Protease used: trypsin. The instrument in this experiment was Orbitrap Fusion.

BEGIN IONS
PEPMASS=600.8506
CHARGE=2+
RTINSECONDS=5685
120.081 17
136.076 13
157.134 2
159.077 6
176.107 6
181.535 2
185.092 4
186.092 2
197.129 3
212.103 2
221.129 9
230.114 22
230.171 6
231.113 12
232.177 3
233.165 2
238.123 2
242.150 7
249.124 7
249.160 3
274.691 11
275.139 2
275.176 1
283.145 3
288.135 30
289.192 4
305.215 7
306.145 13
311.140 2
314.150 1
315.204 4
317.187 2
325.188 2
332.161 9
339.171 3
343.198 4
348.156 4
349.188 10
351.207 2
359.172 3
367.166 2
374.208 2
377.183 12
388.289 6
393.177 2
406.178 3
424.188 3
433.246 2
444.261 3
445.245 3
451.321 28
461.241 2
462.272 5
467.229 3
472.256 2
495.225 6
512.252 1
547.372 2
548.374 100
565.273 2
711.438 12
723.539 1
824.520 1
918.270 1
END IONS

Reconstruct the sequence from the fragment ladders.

The precursor is at m/z 600.8506, its charge is 2+, and its neutral mass is 1199.687 Da.

y series (read from the C-terminus; start 19.018, water plus a proton):
y1 451.321: +432.303 = K(+304.21)
y2 548.374: +97.053 = P
y3 711.438: +163.064 = Y
y4 824.520: +113.082 = L/I
MH+ - last y ion: 376.17 = unidentified residues

b series read N-terminus first; origin at a proton (1.007):
b2 249.124: +248.117 = a gap (could be F + T, in either order)
b3 306.145: +57.021 = G
b4 377.183: +71.038 = A

Putting the steps together: <248.117>GALYPK(+304.21). This is not a full sequence. L stands for leucine or isoleucine, which have the same mass.

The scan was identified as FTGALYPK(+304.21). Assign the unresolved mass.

FT accounts for the 248.117 gap (calc. 248.116).
Total: 1199.687 Da calculated, 1199.687 Da from the precursor.

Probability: 0.99
Peaks accounted for:
* 120.081 = imm(F)
* 136.076 = imm(Y)
* 159.077 = internal-TG
* 212.103 = internal-TGA-18
* 221.129 = a2
* 230.114 = internal-TGA
* 231.113 = b2-18
* 242.150 = internal-GAL
* 249.124 = b2
* 288.135 = b3-18
* 305.215 = intact tag
* 306.145 = b3
* 343.198 = internal-TGAL
* 349.188 = a4
* 359.172 = b4-18
* 374.208 = internal-LYP
* 377.183 = b4
* 445.245 = internal-ALYP
* 451.321 = y1
* 472.256 = b5-18
* 548.374 = y2
* 711.438 = y3
* 824.520 = y4